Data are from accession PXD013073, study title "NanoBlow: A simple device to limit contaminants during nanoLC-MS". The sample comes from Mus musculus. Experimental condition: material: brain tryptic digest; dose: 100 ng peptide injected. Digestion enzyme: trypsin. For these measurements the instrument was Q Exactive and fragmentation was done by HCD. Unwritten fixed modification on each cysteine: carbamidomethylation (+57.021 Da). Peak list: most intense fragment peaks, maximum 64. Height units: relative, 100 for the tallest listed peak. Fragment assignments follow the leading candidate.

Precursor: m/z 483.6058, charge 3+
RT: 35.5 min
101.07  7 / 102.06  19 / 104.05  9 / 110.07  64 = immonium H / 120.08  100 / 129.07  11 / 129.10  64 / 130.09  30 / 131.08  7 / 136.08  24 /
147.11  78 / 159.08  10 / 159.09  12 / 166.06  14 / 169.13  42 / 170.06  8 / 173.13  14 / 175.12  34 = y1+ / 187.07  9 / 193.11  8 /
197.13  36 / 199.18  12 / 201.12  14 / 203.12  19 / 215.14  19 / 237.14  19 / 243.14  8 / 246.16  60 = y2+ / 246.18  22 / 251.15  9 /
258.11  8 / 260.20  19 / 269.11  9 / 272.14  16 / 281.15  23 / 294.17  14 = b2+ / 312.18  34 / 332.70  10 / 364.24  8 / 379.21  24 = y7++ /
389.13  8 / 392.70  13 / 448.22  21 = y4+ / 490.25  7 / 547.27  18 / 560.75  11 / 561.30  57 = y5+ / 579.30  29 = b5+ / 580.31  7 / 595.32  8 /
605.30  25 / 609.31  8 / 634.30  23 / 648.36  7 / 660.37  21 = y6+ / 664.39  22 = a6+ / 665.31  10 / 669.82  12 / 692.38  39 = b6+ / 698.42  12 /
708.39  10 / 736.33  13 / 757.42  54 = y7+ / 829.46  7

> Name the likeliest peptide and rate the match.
{"RHPSTLPVISDAR": 0.99}